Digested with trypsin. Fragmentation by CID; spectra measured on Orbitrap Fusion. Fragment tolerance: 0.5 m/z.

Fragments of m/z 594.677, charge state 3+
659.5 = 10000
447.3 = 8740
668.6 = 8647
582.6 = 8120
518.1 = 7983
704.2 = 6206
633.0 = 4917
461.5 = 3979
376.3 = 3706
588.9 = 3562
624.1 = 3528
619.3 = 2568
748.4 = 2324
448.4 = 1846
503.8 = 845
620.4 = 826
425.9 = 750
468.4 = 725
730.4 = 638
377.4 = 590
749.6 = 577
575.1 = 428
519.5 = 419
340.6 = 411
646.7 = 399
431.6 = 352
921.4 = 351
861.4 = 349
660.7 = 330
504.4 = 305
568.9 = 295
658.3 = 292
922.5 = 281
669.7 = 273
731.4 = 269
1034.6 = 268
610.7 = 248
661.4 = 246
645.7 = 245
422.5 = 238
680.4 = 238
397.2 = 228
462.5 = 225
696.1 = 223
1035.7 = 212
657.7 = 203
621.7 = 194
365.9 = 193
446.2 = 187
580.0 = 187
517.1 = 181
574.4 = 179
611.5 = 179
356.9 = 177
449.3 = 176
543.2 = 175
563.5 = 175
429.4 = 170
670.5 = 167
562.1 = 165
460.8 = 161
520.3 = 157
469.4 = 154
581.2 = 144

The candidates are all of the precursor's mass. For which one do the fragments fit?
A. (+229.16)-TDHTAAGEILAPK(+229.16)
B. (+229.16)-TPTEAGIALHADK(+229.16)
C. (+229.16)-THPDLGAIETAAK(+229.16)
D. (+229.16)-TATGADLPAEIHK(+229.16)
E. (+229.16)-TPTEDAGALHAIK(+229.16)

C

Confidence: 0.99
Fragment ions: y1 = 376.3, y1+i = 377.4, b5(2+) = 397.2, b6(2+) = 425.9, y2 = 447.3, y2+i = 448.4, b7(2+) = 461.5, b2 = 468.4, b2+i = 469.4, b8(2+) or y3 = 518.1, b9(2+) = 582.6, precursor-18(3+) = 588.9, y4 = 619.3, y4+i = 620.4, b10(2+) = 633.0, b11-18(2+) = 659.5, b11(2+) = 668.6, b4 = 680.4, b12(2+) = 704.2, y5-18 = 730.4, y5 = 748.4, y6 = 861.4, b7 = 921.4, b8 = 1034.6, b8+i = 1035.7